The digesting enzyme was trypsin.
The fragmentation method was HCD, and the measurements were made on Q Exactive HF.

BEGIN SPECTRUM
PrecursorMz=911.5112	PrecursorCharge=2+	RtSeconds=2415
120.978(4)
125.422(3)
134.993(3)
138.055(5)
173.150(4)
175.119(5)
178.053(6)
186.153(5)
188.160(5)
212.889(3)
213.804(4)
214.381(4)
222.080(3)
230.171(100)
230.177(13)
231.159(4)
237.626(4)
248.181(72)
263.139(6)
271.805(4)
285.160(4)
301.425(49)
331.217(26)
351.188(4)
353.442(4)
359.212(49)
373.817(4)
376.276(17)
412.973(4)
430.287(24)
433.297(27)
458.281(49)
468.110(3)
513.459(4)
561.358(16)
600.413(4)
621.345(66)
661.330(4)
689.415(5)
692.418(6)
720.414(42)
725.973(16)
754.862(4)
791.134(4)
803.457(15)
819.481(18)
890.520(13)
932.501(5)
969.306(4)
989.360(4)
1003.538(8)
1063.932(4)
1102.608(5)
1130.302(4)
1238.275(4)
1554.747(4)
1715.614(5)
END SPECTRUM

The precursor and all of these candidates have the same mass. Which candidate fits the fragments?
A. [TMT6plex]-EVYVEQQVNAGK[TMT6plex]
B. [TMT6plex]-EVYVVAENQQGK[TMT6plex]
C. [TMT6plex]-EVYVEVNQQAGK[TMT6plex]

B
Matched b and y ions: 7 for A, 14 for B and 7 for C.

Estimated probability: 99%
Explained peaks:
* 230.17 = tag ion
* 263.14 = internal VY
* 331.22 = a1+
* 359.21 = b1+
* 376.28 = y1+
* 430.29 = a2+
* 433.30 = y2+
* 458.28 = b2+
* 561.36 = y3+
* 621.35 = b3+
* 689.42 = y4+
* 692.42 = a4+
* 720.41 = b4+
* 803.46 = y5+
* 819.48 = b5+
* 890.52 = b6+
* 932.50 = y6+
* 1003.54 = y7+
* 1102.61 = y8+